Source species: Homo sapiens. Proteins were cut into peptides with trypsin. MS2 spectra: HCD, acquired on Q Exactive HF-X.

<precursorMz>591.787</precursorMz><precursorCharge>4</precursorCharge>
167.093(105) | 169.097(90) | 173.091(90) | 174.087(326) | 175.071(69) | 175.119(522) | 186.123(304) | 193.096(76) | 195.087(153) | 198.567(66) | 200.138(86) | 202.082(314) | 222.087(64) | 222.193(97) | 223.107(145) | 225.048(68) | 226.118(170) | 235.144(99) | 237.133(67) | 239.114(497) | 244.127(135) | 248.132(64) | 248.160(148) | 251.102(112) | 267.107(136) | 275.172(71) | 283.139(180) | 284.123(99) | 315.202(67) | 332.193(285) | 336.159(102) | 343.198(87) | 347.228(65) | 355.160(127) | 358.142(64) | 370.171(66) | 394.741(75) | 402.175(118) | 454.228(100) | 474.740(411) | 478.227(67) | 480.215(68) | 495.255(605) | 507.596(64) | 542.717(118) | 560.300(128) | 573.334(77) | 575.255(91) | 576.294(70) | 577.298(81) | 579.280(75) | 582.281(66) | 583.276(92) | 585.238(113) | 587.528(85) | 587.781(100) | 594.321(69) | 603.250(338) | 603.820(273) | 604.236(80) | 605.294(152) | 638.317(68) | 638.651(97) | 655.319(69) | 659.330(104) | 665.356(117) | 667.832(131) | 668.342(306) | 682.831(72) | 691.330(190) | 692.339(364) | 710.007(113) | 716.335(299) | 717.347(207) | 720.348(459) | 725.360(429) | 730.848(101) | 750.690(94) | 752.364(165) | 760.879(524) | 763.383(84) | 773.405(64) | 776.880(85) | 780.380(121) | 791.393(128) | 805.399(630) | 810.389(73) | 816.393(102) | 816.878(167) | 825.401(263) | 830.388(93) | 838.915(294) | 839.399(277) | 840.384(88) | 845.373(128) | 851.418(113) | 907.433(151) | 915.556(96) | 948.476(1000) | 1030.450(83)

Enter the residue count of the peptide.
Number of residues: 23.

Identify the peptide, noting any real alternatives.
NSSYVHGGLDSNGKPADAVYGQK
Assignment confidence: confident, 99%

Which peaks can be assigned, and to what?
174.087: a2, 202.082: b2, 248.132: y4^2, 275.172: y2, 284.123: internal PAD, 332.193: y3, 355.160: internal PADA, 454.228: internal PADAV, 474.740: y9^2, 478.227: y4-17, 495.255: y4, 577.298: y5-17, 587.528: p-17^4, 587.781: p-17^4 iso1, 594.321: y5, 605.294: y18^3, 638.317: y19^3, 638.651: y19^3 iso1, 659.330: y13-17^2, 665.356: y6, 667.832: y13^2, 716.335: y14-18^2, 725.360: y14^2, 750.690: y22^3, 780.380: y7, 810.389: y16^2, 830.388: y17-17^2, 838.915: y17^2, 851.418: y8, 907.433: y18^2, 948.476: y9, 1030.450: b10

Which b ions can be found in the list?
b2 and b10.

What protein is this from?
Ras GTPase-activating protein-binding protein 1 (G3BP1, Q13283), residues 37 to 59.

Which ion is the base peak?
Ion y9 is the peak at m/z 948.476: the last 9 residues (PADAVYGQK), charge 1+.